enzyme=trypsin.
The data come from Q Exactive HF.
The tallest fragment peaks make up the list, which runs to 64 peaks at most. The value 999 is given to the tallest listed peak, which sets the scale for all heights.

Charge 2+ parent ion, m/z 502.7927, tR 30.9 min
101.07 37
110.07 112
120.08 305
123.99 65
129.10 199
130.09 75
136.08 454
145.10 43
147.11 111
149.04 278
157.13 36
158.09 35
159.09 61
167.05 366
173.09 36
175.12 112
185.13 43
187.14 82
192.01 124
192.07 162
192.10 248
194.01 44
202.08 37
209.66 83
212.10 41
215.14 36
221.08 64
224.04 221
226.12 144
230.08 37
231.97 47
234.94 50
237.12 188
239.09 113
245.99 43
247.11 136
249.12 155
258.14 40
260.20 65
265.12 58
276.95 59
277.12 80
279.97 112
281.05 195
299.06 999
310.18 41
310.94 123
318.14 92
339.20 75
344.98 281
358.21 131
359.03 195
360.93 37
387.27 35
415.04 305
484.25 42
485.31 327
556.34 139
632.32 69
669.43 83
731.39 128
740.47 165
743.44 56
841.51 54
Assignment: YTALAPQLK
Probability correct: 99%
Chemical formula: C47H77N11O13
Theoretical neutral mass: 1003.5702 Da
Precursor mass error: +0.6 ppm
Intensity explained: 27%
Bond coverage: 7 of 8
Precursor neutral mass: 1003.571 Da
Termini: one end was not made by the enzyme
Stretches of unproven order: P6-Q7
Annotation: 101.07 imm(Q), 129.10 y(1)-H2O, 130.09 y(1)-NH3, 136.08 imm(Y), 147.11 y(1), 237.12 a(2), 247.11 b(2)-H2O, 260.20 y(2), 265.12 b(2), 318.14 b(3)-H2O, 339.20 internal PQL, 485.31 y(4), 556.34 y(5), 669.43 y(6), 740.47 y(7), 841.51 y(8)